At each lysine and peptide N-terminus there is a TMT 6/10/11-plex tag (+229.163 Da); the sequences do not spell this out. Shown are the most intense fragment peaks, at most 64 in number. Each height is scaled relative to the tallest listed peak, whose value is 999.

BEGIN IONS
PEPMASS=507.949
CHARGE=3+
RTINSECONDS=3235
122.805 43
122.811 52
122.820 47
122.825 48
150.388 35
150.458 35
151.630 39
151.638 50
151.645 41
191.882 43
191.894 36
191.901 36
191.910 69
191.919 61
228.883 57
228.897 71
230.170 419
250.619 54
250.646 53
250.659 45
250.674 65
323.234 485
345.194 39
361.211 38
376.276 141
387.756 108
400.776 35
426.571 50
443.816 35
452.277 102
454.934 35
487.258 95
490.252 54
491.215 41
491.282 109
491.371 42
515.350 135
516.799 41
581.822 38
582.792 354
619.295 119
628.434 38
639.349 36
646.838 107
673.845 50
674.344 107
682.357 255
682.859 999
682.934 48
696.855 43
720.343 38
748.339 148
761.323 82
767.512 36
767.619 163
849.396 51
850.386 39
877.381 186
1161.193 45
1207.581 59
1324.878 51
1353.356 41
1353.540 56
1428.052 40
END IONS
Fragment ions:
m/z 376.276: y1
m/z 323.234: y3^2+
m/z 387.756: y4^2+
m/z 452.277: y5^2+
m/z 516.799: y6^2+
m/z 361.211: b1
m/z 490.252: b2
m/z 619.295: b3
m/z 748.339: b4
m/z 877.381: b5
m/z 515.350: y2-NH3
m/z 628.434: y3-NH3
m/z 720.343: a4
m/z 230.170: cleaved tag
First choice: MEEEELRK
Certainty: 0.99
Other contenders: none found
Molecular formula: C59[13C]8H114N14[15N]2O21S | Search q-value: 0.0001 | Observed mass: 1520.825 Da

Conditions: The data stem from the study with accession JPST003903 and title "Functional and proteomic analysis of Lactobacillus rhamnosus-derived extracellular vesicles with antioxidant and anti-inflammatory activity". The sample was sourced from Lacticaseibacillus rhamnosus. The study compares the proteomes of naturally secreted extracellular vesicles (EVs) and artificially generated cell-derived vesicles (CDVs) from a water kefir isolate of Lactobacillus rhamnosus. The vesicle types were also compared in antioxidant and anti-inflammatory cell assays. Six samples were TMT 6-plex labelled and pooled into one LC-MS/MS run. Vesicles lysed in 8 M urea, reduced with DTT, alkylated with iodoacetamide, trypsin digested, C18 desalted, TMT 6-plex labelled and pooled; nano-LC on PepMap C18 50 cm, 180 min gradient, Orbitrap Exploris 480. Sample conditions: strain: BS-Pro-8 (KCTC 15876BP); material: bacterial vesicles (extracellular vesicles and cell-derived vesicles, pooled); method: TMT 6-plex, nano-LC C18, Orbitrap Exploris 480; tmt channels: extracellular vesicles and cell-derived vesicles. The sample was digested using trypsin. Fragmentation | HCD.